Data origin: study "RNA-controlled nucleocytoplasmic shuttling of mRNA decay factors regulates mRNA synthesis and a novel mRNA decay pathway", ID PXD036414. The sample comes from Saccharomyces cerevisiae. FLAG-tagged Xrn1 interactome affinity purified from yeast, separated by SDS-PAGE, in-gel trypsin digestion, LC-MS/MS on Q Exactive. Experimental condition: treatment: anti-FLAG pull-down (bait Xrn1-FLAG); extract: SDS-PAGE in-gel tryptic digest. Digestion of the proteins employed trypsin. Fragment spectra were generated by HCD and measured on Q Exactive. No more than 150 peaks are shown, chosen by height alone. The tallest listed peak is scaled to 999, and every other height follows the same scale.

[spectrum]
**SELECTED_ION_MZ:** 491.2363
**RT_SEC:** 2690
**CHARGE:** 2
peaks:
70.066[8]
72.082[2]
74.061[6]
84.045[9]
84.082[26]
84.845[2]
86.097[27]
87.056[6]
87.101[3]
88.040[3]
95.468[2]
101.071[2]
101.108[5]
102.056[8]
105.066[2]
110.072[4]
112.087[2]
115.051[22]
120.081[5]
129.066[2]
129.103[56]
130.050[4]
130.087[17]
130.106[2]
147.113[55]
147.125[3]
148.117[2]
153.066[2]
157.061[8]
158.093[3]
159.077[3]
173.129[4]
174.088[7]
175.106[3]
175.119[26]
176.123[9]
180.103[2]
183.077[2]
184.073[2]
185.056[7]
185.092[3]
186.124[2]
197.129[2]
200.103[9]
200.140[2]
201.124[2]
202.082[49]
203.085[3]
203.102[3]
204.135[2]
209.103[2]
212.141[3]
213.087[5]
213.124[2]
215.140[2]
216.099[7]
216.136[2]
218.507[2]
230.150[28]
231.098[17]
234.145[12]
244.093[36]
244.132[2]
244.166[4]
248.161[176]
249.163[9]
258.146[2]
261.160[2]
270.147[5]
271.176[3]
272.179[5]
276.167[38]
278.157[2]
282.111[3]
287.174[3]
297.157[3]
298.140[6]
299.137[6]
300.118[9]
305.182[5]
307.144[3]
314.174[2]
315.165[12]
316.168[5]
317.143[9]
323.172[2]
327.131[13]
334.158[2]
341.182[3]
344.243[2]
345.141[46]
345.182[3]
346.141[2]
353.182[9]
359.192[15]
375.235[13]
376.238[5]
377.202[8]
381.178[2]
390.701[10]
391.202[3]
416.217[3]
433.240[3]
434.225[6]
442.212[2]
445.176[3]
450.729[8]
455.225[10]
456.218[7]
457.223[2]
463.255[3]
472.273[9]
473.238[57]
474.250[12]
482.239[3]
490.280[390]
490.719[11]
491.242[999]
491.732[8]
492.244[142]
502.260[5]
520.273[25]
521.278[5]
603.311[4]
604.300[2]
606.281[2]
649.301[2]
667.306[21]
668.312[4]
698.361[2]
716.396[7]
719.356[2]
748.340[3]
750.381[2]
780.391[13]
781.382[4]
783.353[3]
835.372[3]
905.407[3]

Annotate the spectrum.
129.103 -> y1-H2O, 147.113 -> y1, 202.082 -> b2, 86.097 -> immonium L/I, 84.082 -> immonium K-NH3, 520.273 -> y5, 667.306 -> y6, 130.087 -> y1-NH3, 780.391 -> y7, 315.165 -> b3, 234.145 -> y2, 390.701 -> y7 2+, 84.045 -> immonium Q-NH3, 174.088 -> a2, 716.396 -> y7-CH4SO, 185.056 -> b2-NH3, 87.056 -> immonium N, 298.140 -> b3-NH3, 521.278 -> y5 isotope, 305.182 -> y3, 316.168 -> b3 isotope, 101.108 -> immonium K, 502.260 -> y5-H2O, 603.311 -> y6-CH4SO, 668.312 -> y6 isotope, 445.176 -> b4-NH3, 287.174 -> a3, 416.217 -> y4-NH3, 433.240 -> y4, 297.157 -> b3-H2O, 391.202 -> y7 2+ isotope, 87.101 -> immonium L/I isotope, 203.085 -> b2 isotope, 130.106 -> y1-H2O isotope, 649.301 -> y6-H2O, 101.071 -> immonium Q, 334.158 -> y6 2+, 184.073 -> b2-H2O, 216.136 -> y2-H2O, 148.117 -> y1 isotope

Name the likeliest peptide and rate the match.
#1 SNLM(+15.99)SQASK 99%

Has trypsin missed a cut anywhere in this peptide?
It has none.

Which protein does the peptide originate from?
Anaphase-promoting complex subunit CDC16 (CDC16, P09798), residues 770 to 778.